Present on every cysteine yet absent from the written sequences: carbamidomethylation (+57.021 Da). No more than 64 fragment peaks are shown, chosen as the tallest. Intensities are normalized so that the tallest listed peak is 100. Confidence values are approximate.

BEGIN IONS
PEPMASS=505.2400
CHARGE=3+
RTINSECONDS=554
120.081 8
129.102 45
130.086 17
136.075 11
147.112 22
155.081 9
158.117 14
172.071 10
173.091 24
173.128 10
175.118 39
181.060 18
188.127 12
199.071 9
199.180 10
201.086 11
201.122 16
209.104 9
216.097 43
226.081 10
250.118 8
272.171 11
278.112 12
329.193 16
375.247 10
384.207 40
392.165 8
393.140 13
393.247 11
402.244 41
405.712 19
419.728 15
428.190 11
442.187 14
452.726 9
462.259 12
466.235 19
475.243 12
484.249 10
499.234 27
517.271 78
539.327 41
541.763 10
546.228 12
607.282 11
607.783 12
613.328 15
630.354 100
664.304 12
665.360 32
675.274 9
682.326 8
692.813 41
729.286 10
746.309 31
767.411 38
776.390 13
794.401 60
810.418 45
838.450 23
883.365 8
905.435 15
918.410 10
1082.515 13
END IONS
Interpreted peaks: 630.354 [y5+], 517.271 [y4+], 692.813 [y12++], 402.244 [y3+], 384.207 [y6++], 175.118 [y1+], 767.411 [y6+], 746.309 [b7+], 499.234 [prec-NH3+++], 173.091 [internal EA-CO], 838.450 [y7+], 419.728 [y7++], 613.328 [y5-NH3+], 442.187 [b8++], 1082.515 [y9+], 607.783 [y10++ M+1], 475.243 [y8-H2O++], 664.304 [y11++], 546.228 [b5+], 272.171 [a3+], 201.086 [internal EA], 607.282 [y10++], 541.763 [y9++], 172.071 [internal GN], 729.286 [b7-NH3+], 484.249 [y8++], 209.104 [internal AH], 675.274 [b6+], 883.365 [b8+]
Proposed peptides:
1. KGNMDEAHIDQVR selected as M+1, 0.90
Modifications: none | Chemical formula: C61H101N21O22S | Monoisotopic mass: 1511.7151 Da | Matched intensity: 52% | Taxon: Homo sapiens | Order taken from the database: Q11-V12

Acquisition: Material from Homo sapiens was analysed. Recorded for this sample: run type: fraction series; strain: HEK293; material: cells; dose: 1 mg peptide; fraction: 03. The sample was digested using trypsin. Peptides were fragmented with HCD.